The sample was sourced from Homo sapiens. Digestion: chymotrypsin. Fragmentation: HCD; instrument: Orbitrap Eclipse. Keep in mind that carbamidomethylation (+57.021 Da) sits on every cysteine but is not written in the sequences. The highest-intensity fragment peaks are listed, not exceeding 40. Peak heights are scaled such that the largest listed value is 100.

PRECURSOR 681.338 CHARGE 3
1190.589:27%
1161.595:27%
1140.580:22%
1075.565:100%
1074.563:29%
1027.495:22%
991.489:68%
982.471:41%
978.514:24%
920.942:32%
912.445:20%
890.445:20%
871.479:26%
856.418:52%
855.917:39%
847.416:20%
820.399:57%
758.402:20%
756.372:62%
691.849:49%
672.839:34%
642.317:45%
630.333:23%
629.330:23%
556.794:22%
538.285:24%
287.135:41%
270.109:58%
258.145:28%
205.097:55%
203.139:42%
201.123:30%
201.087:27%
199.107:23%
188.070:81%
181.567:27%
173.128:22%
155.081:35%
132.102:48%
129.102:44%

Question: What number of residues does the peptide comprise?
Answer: Length: 19 residues.

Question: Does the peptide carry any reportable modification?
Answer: Negative.

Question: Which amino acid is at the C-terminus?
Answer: Leucine or isoleucine, L/I.

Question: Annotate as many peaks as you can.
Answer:
- y(1)+, 132.102
- b(2)+, 199.107
- y(2)+, 203.139
- b(12)++, 642.317
- b(13)++, 691.849
- b(14)++, 756.372
- b(15)++, 820.399
- b(16)-NH3++, 847.416
- b(16)++, 855.917
- b(16)++ isotope, 856.418
- b(9)+, 982.471

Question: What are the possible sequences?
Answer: TPGCSKTHLPGFVEQAEAL, confident

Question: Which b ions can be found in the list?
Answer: b2, b9, b12, b13, b14, b15 and b16.

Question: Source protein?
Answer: Peroxiredoxin-5, mitochondrial (PRDX5, P30044), residues 97 to 115.